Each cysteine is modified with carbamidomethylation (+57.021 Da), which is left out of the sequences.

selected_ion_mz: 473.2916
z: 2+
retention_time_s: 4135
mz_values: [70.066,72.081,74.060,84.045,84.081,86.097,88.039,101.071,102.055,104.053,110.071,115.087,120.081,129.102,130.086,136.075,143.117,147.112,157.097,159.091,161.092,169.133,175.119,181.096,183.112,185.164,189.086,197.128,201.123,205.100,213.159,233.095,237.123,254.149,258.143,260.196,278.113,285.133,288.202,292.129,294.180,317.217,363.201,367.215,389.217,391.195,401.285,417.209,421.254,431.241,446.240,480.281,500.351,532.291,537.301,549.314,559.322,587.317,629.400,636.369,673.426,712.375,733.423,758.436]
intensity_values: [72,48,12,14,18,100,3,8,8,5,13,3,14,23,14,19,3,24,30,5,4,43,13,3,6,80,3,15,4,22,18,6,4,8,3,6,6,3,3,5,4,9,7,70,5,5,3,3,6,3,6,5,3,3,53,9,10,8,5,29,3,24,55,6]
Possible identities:
- LVPVGYGIK (confidence 0.99)
Modifications: none; Precursor mass error: -0.9 ppm; Explained intensity: 74%; Cleavages seen: 7 of 8; Residues whose order the peaks leave open: L1-V2
Ions assigned: 70.066 immonium P; 72.081 immonium V; 84.081 immonium K-17; 86.097 immonium L/I; 129.102 y_1-18; 130.086 y_1-17; 136.075 immonium Y; 147.112 y_1; 157.097 internal VG; 169.133 internal VP-28; 185.164 a_2; 197.128 internal VP; 213.159 b_2; 254.149 internal PVG; 260.196 y_2; 278.113 internal GYG; 317.217 y_3; 367.215 y_7(2+); 391.195 internal GYGI; 417.209 internal PVGY; 480.281 y_4; 537.301 y_5; 587.317 internal PVGYGI; 636.369 y_6; 733.423 y_7

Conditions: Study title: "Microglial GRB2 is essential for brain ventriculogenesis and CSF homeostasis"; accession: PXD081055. Sample organism: Mus musculus. Digestion was done with trypsin. Fragment spectra were generated by HCD and measured on Q Exactive Plus.